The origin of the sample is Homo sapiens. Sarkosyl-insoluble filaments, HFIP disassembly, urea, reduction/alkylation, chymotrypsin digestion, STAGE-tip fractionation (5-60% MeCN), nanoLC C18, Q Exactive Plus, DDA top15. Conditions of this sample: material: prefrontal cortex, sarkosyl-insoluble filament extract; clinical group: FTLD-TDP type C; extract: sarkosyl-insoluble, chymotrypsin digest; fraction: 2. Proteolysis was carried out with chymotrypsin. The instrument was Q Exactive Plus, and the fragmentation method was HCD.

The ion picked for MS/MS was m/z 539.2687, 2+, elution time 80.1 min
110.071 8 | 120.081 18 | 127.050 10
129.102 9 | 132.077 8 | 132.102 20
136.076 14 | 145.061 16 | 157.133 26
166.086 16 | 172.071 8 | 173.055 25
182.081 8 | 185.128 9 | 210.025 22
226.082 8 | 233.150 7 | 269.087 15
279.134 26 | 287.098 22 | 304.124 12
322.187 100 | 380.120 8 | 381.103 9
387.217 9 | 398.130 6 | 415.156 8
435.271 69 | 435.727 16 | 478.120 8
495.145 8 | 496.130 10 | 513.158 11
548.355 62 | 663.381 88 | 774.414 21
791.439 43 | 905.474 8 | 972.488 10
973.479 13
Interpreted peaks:
  166.086 y1
  322.187 y2
  435.271 y3
  548.355 y4
  663.381 y5
  791.439 y6
  905.474 y7
  173.055 b2
  287.098 b3
  415.156 b4
  774.414 y6-NH3
  387.217 y6-H2O++
  269.087 b3-H2O
  398.130 b4-NH3
  513.158 b5-NH3
  145.061 a2
  172.071 int(GN)
  120.081 immonium F
First choice: DGNQDLIRF
Confidence: very strong, 99%
Lower-ranked matches: none
Formula: C46H72N14O16; Error: -2.1 ppm; Explained intensity: 67%; Protein match: Isocitrate dehydrogenase [NADP], mitochondrial (IDH2, P48735); Position in protein: 386-394; Precursor neutral mass: 1076.523 Da